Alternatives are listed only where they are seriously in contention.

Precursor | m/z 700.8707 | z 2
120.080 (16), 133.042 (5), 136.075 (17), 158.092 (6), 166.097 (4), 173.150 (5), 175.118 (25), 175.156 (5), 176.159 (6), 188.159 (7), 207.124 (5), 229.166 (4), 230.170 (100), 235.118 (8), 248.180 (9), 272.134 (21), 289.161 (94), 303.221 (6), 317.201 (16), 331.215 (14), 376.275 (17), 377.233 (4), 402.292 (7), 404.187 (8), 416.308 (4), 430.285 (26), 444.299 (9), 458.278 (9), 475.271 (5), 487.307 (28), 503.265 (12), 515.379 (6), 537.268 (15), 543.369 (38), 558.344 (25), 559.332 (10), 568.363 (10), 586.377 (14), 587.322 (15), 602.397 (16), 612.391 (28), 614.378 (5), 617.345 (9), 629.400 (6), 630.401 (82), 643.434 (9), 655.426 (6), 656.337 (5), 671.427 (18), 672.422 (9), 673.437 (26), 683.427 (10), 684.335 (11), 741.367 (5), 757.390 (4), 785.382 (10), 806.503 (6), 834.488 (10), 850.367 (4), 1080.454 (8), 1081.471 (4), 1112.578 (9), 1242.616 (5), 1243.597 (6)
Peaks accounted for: y1 175.12, y2 289.16, y3 404.19, b1 331.22, b2 444.30, b3 558.34, b4 671.43, b5 834.49, b7 1112.58, y1-NH3 158.09, y2-NH3 272.13, a1 303.22, a2 416.31, a4 643.43, Imm-Y 136.08, tag ion 230.17
Proposed peptides:
1. [TMT6plex]-TINLYYN[Deamidated]NR, probability 99%
Modified residues: a TMT 6/10/11-plex tag on the N-terminus and deamidation on N7 | Chemical formula: C60[13C]4H98N15[15N]O19 | Mass error: -2.2 ppm | Intensity explained: 40% | Cleavages seen: 8 of 8 | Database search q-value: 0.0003 | Protein's organism: Homo sapiens

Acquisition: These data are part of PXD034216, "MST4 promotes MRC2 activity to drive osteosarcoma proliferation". organism=Homo sapiens. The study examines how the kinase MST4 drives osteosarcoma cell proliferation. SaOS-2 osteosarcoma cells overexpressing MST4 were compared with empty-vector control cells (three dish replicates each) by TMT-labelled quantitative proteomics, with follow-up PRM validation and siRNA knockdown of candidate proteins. Sample details: strain: SaOS-2; material: osteosarcoma cells; tmt mix: MST4 overexpression and empty vector control, three replicates each. Digestion of the proteins employed trypsin. Run on Orbitrap Fusion, fragmented with HCD.